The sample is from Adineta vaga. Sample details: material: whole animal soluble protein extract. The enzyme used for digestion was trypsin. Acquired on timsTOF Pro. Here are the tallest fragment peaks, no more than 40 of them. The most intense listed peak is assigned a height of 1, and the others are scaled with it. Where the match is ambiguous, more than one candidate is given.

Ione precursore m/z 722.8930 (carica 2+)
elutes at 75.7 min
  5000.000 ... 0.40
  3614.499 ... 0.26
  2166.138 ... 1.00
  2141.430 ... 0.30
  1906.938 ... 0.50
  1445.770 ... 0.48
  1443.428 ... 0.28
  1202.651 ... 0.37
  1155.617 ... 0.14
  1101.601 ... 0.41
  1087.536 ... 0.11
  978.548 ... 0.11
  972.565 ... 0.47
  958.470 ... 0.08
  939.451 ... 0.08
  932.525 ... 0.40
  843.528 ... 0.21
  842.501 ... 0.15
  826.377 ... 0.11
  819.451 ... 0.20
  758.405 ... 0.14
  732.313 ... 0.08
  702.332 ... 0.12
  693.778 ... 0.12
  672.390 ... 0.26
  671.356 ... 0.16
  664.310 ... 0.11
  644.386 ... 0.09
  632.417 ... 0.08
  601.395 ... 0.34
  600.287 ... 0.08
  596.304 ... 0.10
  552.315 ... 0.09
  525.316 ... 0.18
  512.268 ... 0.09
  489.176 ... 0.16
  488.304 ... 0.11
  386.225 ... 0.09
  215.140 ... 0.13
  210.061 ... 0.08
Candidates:
  EITEEELIEIVK - confident
Modifications: none
Chemical formula: C64H109N13O24
Error: +0.4 ppm
Bonds covered: 6 of 11
Peak identities:
- 215.14: a2
- 488.30: y4
- 601.40: y5
- 826.38: b7-H2O
- 843.53: y7
- 939.45: b8-H2O
- 972.57: y8
- 1101.60: y9
- 1202.65: y10